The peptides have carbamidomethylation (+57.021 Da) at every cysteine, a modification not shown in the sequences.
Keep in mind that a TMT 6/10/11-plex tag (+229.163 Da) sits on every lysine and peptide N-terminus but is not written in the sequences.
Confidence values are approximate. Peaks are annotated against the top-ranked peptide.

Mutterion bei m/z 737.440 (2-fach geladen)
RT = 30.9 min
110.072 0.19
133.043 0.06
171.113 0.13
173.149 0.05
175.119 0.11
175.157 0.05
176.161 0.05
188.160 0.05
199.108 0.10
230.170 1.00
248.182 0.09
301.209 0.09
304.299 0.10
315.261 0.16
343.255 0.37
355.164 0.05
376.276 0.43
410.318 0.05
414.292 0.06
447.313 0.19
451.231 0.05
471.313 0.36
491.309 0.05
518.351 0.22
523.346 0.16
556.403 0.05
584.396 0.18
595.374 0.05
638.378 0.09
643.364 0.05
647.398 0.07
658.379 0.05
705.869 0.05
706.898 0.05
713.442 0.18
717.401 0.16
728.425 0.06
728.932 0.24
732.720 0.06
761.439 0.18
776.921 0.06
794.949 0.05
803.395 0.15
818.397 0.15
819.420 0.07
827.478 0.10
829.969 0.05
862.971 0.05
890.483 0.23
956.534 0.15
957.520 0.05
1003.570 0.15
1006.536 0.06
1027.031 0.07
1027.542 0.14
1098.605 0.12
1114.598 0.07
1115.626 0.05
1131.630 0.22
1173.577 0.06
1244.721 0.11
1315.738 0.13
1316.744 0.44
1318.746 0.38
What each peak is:
| m/z | ion |
|---|---|
| 376.276 | y1 |
| 447.313 | y2 |
| 518.351 | y3 |
| 647.398 | y4 |
| 761.439 | y5 |
| 890.483 | y6 |
| 1003.570 | y7 |
| 1131.630 | y8 |
| 343.255 | b1 |
| 471.313 | b2 |
| 584.396 | b3 |
| 713.442 | b4 |
| 827.478 | b5 |
| 956.534 | b6 |
| 1098.605 | b8 |
| 1114.598 | y8-NH3 |
| 315.261 | a1 |
| 556.403 | a3 |
| 728.425 | precursor-H2O^2+ |
| 728.932 | precursor-NH3^2+ |
| 230.170 | cleaved tag |
Suggested sequence: LQIENEAAK [almost certain, 99%]
Mods: only the fixed ones
Molecular formula: C59[13C]8H114N14[15N]2O20
Theoretical neutral mass: 1472.8604 Da
Matched intensity: 53%
Bond coverage: 8 of 8
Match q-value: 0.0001

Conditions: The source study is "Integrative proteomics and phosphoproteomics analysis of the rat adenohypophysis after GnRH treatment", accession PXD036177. The specimen is from Rattus norvegicus. Experimental condition: material: adenohypophysis; multiplexed conditions: negative control and GnRH (gonadorelin) treated. Proteins were proteolysed with trypsin. Fragment spectra were generated by HCD and measured on Q Exactive HF.